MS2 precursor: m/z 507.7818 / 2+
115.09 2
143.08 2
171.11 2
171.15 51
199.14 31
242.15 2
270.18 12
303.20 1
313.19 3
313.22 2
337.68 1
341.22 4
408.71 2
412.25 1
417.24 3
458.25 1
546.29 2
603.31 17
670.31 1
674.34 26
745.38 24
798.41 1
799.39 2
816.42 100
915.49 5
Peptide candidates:
- VVAAAGENGVK	0.99
Modified residues: none; Molecular formula: C43H75N13O15; Calculated mass: 1013.5506 Da; Precursor error: -1.5 ppm; Bond coverage: 8 of 10; Observed mass: 1013.549 Da
Interpreted peaks:
| m/z | ion |
|---|---|
| 115.09 | AA-CO internal |
| 143.08 | AA internal |
| 171.11 | VA internal |
| 171.15 | a2 |
| 199.14 | b2 |
| 242.15 | VAA internal |
| 270.18 | b3 |
| 303.20 | y3 |
| 313.19 | VAAA internal |
| 313.22 | a4 |
| 337.68 | y7++ |
| 341.22 | b4 |
| 408.71 | y9++ |
| 412.25 | b5 |
| 417.24 | y4 |
| 458.25 | y10++ |
| 546.29 | y5 |
| 603.31 | y6 |
| 674.34 | y7 |
| 745.38 | y8 |
| 798.41 | y9-H2O |
| 799.39 | y9-NH3 |
| 816.42 | y9 |
| 915.49 | y10 |

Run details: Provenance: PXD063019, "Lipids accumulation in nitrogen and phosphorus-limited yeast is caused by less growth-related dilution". Organisms in this study: Yarrowia lipolytica and Rhodotorula toruloides. Experimental condition: strain: IFO0880; material: cells; method: label-free data-dependent acquisition, Orbitrap Fusion Lumos. Peptides were produced with trypsin as the protease. Fragmentation used: HCD.